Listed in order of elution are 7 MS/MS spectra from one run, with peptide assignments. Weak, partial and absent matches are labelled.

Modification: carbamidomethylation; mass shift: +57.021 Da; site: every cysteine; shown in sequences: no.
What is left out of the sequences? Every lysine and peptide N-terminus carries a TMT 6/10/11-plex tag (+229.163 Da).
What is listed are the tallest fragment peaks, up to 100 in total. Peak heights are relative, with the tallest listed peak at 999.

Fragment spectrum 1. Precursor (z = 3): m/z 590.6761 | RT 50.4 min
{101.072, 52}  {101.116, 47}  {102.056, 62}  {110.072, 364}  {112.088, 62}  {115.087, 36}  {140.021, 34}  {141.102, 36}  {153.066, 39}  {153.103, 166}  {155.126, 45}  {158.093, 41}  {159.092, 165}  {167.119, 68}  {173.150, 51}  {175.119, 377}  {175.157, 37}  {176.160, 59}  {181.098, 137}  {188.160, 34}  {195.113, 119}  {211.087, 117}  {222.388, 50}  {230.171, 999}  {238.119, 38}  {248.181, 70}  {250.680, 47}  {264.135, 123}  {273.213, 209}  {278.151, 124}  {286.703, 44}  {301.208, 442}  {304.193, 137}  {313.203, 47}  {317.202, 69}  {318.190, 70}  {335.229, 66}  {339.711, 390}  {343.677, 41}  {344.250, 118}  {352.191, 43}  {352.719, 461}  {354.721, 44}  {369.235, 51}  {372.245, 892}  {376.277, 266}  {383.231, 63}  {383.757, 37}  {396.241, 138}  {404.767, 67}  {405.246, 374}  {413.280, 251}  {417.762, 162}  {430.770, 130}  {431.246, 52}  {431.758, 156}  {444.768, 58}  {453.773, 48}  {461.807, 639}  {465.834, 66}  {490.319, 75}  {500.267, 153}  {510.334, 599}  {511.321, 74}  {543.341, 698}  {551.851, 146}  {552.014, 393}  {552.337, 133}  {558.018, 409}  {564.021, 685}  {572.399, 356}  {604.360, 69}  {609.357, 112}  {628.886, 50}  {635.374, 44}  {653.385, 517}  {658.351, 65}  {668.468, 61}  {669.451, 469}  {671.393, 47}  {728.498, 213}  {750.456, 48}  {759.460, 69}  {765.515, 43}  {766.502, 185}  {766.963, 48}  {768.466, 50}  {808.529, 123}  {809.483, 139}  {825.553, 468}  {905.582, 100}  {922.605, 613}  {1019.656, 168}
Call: AAPTT(+79.97)PPPPVKR [very likely, 95%]
Protein's organism: Mus musculus | Neutral mass: 1769.006 Da
Peak assignments:
175.119,y1
728.498,y4
825.553,y5
413.280,y5^2
922.605,y6
461.807,y6^2
1019.656,y7
510.334,y7^2
301.208,b1
372.245,b2
158.093,y1-17
808.529,y5-17
404.767,y5-17^2
905.582,y6-17
551.851,y8-98^2
552.337,b4-18
653.385,b5-98
273.213,a1
344.250,a2
558.018,p-98^3
112.088,imm R-17
230.171,cleaved tag

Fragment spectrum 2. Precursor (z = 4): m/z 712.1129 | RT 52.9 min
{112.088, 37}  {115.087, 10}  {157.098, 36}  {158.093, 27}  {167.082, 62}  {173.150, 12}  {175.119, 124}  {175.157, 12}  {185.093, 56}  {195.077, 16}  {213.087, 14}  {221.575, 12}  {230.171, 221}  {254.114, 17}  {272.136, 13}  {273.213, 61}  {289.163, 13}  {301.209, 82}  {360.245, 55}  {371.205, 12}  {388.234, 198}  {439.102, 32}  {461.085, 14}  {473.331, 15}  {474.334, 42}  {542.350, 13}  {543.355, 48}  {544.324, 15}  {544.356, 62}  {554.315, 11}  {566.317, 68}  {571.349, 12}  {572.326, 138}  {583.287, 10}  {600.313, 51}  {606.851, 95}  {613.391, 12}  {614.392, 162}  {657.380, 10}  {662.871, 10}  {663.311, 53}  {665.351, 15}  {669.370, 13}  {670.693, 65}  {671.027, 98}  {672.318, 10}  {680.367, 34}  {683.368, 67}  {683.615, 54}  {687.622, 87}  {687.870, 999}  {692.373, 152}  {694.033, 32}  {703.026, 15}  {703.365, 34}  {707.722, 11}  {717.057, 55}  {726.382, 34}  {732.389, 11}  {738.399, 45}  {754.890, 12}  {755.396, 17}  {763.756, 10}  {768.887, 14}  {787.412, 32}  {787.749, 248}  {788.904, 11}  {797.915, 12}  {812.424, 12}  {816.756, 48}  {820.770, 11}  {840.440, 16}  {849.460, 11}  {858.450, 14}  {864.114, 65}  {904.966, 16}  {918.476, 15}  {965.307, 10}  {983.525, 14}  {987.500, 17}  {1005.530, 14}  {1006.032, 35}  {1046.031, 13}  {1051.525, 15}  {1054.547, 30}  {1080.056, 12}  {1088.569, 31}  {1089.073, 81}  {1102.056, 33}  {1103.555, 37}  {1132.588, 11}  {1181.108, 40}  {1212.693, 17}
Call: ASPSPS(+79.97)PSEARQEPASKPDVNR [very likely, 85%]
Protein's organism: Mus musculus | Neutral mass: 2844.422 Da
Peak assignments:
175.119,y1
289.163,y2
600.313,y5
1212.693,y9
606.851,y9^2
566.317,y13^3
1005.530,y16^2
670.693,y16^3
301.209,b1
572.326,b4
158.093,y1-17
272.136,y2-17
371.205,y3-17
583.287,y5-17
1088.569,y18-98^2
554.315,b4-18
738.399,b6-98
1051.525,b9-98
273.213,a1
360.245,a2
687.622,p-98^4
542.350,int(SKP)
613.391,int(PASK)
657.380,int(SKPD)
112.088,imm R-17
230.171,cleaved tag
671.027,y16^3 M+1

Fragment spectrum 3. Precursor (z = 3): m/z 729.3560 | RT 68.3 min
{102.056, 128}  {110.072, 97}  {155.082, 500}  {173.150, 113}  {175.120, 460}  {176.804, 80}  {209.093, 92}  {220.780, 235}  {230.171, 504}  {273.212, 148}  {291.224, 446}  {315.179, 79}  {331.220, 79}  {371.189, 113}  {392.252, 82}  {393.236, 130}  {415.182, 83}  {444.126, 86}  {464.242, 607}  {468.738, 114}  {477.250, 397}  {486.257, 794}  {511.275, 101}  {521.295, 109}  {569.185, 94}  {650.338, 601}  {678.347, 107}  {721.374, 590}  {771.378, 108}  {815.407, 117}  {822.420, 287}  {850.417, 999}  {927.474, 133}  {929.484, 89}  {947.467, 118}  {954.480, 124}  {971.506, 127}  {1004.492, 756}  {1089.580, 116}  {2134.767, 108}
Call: YQEAEPGIPGSTTS(+79.97)QRR [toss-up, 45%]; or YQEAEPGIPGSTT(+79.97)SQRR [long shot, 30%]; or YQEAEPGIPGS(+79.97)TTSQRR [long shot, 15%]; or YQEAEPGIPGST(+79.97)TSQRR [long shot, 10%]
Protein's organism: Mus musculus | Neutral mass: 2185.046 Da
Peak assignments for the leading candidate:
175.120,y1
331.220,y2
393.236,b1
521.295,b2
650.338,b3
721.374,b4
850.417,b5
947.467,b6
1004.492,b7
315.179,y5-98^2
971.506,y9-98
486.257,y9-98^2
822.420,a5
155.082,int(PG)
102.056,imm E
230.171,cleaved tag

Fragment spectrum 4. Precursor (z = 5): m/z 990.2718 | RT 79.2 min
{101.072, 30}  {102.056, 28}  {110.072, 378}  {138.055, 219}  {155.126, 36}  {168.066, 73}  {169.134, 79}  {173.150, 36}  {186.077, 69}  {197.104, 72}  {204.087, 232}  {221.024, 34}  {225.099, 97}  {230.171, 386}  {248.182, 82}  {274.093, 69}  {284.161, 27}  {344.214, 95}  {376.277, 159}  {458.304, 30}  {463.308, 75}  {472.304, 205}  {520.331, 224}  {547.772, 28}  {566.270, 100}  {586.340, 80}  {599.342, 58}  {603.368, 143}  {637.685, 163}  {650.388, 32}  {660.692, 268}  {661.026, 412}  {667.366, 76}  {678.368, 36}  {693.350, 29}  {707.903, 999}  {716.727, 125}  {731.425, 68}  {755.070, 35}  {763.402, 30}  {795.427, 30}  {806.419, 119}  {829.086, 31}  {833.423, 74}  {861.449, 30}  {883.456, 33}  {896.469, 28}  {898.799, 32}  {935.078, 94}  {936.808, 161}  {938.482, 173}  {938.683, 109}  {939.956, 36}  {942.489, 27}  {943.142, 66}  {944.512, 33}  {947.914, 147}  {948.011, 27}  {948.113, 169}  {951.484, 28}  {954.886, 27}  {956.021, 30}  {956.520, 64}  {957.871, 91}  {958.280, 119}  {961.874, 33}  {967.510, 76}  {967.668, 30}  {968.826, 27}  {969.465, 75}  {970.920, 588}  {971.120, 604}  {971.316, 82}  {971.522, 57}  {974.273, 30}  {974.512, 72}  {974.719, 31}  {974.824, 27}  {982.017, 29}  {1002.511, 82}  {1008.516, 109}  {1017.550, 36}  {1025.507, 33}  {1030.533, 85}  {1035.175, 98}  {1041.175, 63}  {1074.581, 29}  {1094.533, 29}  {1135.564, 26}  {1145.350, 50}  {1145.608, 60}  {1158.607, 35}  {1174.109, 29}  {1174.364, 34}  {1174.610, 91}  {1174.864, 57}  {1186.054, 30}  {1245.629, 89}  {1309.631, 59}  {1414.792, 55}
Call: NIEKPTGTDPAGRDS(+79.97)PIQSCQDLTPVSHSQS(+79.97)ETQM(+15.99)GSK [long shot, 25%]; or NIEKPTGTDPAGRDSPIQSCQDLT(+79.97)PVSHSQS(+79.97)ETQM(+15.99)GSK [long shot, 20%]; or NIEKPTGTDPAGRDS(+79.97)PIQSCQDLTPVSHS(+79.97)QSETQM(+15.99)GSK [long shot, 10%]; or NIEKPTGTDPAGRDSPIQSCQDLTPVS(+79.97)HSQS(+79.97)ETQM(+15.99)GSK [long shot, 10%]
Neutral mass: 4946.323 Da
Peak assignments for the leading candidate:
376.277,y1
463.308,y2
520.331,y3
667.366,y4
795.427,y5
896.469,y6
1025.507,y7
344.214,b1
586.340,b3
472.304,b4^2
650.388,b8^2
1414.792,b9
707.903,b9^2
599.342,b13^3
956.021,b14^2
637.685,b14^3
693.350,b15^3
763.402,b17^3
969.465,b22^3
603.368,y4-64
731.425,y5-64
1094.533,y8-98
547.772,y8-98^2
1309.631,y10-98
284.161,int(PVS)
101.072,imm Q
102.056,imm E
110.072,imm H
230.171,cleaved tag
956.520,b14^2 M+1

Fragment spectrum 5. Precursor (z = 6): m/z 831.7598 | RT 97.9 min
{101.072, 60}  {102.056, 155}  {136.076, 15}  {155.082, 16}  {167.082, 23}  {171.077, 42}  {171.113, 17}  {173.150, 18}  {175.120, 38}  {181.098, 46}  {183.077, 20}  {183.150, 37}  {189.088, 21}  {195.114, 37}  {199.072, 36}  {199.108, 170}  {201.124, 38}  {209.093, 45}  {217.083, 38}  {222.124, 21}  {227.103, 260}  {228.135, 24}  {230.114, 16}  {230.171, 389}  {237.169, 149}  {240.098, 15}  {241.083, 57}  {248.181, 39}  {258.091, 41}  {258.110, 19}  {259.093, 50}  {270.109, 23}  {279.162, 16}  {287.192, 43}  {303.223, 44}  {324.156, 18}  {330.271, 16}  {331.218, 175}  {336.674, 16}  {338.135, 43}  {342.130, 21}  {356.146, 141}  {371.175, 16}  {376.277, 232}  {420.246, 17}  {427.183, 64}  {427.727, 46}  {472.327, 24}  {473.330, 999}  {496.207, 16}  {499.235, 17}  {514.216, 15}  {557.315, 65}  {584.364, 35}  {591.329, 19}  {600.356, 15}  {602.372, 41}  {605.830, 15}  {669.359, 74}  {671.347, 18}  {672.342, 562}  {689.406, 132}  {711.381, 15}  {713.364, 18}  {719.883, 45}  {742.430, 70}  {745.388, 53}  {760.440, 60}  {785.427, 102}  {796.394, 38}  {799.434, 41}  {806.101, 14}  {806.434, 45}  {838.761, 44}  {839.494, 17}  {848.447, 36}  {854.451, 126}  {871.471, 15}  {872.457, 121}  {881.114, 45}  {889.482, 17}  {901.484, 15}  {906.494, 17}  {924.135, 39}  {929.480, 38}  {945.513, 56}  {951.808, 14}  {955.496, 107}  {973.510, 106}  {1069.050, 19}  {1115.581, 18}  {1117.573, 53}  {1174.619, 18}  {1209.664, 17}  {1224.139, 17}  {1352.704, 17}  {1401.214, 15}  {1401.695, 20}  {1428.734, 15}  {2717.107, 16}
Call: TPEDISTPPEGTKPCLQTPVTSERGS(+79.97)PIVQEPEEASEPK [toss-up, 45%]; or TPEDISTPPEGTKPCLQT(+79.97)PVTSERGSPIVQEPEEASEPK [long shot, 30%]; or TPEDISTPPEGTKPCLQTPVTS(+79.97)ERGSPIVQEPEEASEPK [long shot, 10%]; or TPEDISTPPEGTKPCLQTPVT(+79.97)SERGSPIVQEPEEASEPK [long shot, 5%]
Protein's organism: Mus musculus | Neutral mass: 4984.515 Da
Peak assignments for the leading candidate:
376.277,y1
473.330,y2
237.169,y2^2
602.372,y3
689.406,y4
760.440,y5
889.482,y6
1115.581,y8
331.218,b1
557.315,b3
672.342,b4
785.427,b5
872.457,b6
973.510,b7
906.494,b13^2
584.364,y3-18
742.430,y5-18
871.471,y6-18
854.451,b6-18
955.496,b7-18
303.223,a1
945.513,a7
171.077,int(ST-18)
171.113,int(TP-28)
181.098,int(TP-18)
189.088,int(ST)
195.114,int(PP)
199.072,int(SE-18)
199.108,int(TP)
201.124,int(IS)
209.093,int(PE-18)
217.083,int(SE)
227.103,int(PE)
228.135,int(VQ)
230.114,int(QT)
240.098,int(QE-18)
241.083,int(EE-18)
258.091,int(PC)
258.110,int(QE)
259.093,int(EE)
324.156,int(PPE)
338.135,int(EPE-18)
342.130,int(PED)
356.146,int(EPE)
371.175,int(PCL)
427.183,int(PEEA)
499.235,int(PCLQ)
514.216,int(PEEAS)
101.072,imm Q
102.056,imm E
230.171,cleaved tag

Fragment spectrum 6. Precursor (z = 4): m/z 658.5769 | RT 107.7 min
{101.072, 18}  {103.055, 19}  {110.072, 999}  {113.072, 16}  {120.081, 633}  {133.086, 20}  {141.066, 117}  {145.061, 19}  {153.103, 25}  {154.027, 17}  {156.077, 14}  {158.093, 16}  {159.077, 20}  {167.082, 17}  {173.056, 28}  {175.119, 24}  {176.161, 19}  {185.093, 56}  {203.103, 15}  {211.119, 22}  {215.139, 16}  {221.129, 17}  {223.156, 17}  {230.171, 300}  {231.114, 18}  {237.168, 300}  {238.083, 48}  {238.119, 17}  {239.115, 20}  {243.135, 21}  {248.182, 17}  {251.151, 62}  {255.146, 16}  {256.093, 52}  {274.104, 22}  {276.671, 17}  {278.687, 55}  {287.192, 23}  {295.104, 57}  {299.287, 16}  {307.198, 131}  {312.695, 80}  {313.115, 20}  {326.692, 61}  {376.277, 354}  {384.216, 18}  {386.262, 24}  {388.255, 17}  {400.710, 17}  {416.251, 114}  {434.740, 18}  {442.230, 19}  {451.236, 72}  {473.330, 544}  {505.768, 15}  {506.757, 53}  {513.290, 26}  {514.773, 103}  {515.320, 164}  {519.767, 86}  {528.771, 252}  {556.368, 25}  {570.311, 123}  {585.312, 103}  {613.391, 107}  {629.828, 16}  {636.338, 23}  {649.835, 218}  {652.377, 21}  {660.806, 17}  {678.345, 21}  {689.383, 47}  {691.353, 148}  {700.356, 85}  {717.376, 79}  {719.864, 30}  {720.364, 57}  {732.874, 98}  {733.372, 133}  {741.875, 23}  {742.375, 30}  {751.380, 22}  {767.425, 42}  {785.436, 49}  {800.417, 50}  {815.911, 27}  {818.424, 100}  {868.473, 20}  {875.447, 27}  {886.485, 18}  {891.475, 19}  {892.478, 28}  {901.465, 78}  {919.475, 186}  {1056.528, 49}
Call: GPEGFTTHLETTFTGDGT(+79.97)PK [near certain, 99%]
Neutral mass: 2630.278 Da
Peak assignments:
376.277,y1
473.330,y2
237.168,y2^2
287.192,b1
513.290,b3
570.311,b4
717.376,b5
818.424,b6
919.475,b7
1056.528,b8
528.771,b8^2
585.312,b9^2
649.835,b10^2
700.356,b11^2
556.368,y3-98
636.338,y3-18
278.687,y3-98^2
613.391,y4-98
307.198,y4-98^2
785.436,y6-98
886.485,y7-98
800.417,b6-18
901.465,b7-18
519.767,b8-18^2
691.353,b11-18^2
741.875,b12-18^2
689.383,a5
891.475,a7
141.066,int(TG-18)
145.061,int(GD-28)
159.077,int(TG)
173.056,int(GD)
185.093,int(TT-18)
203.103,int(TT)
211.119,int(TH-28)
215.139,int(LE-28)
223.156,int(HL-28)
239.115,int(TH)
243.135,int(LE)
251.151,int(HL)
256.093,int(TGD-18)
274.104,int(TGD)
110.072,imm H
120.081,imm F
230.171,cleaved tag
742.375,b12-18^2 M+1

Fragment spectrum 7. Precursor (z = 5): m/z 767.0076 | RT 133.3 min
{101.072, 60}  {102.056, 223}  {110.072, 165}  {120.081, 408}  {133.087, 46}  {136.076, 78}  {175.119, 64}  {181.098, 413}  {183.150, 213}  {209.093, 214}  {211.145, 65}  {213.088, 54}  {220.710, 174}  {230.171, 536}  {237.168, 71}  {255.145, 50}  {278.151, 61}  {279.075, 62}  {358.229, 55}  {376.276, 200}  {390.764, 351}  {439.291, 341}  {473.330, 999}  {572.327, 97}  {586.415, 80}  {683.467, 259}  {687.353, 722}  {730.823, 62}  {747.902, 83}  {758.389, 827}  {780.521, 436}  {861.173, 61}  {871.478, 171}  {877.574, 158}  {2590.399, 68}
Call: GAVDDAIAFGEKTDQEGLNASQPT(+79.97)PPPLPK [toss-up, 55%]; or GAVDDAIAFGEKTDQEGLNAS(+79.97)QPTPPPLPK [long shot, 20%]; or GAVDDAIAFGEKT(+79.97)DQEGLNASQPTPPPLPK [long shot, 15%]
Protein's organism: Mus musculus | Neutral mass: 3830.002 Da
Peak assignments for the leading candidate:
376.276,y1
473.330,y2
237.168,y2^2
586.415,y3
683.467,y4
780.521,y5
390.764,y5^2
877.574,y6
439.291,y6^2
358.229,b2
572.327,b4
687.353,b5
758.389,b6
871.478,b7
183.150,int(PL-28)
211.145,int(PL)
279.075,int(PT(+79.97))
101.072,imm Q
102.056,imm E
120.081,imm F
230.171,cleaved tag

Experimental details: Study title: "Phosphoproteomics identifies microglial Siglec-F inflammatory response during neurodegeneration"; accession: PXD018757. The sample is from Mus musculus. The sample: method: TMT labelled, phosphopeptide enrichment, LC-MS/MS. Enzyme used for proteolysis: trypsin. Which fragmentation method? HCD.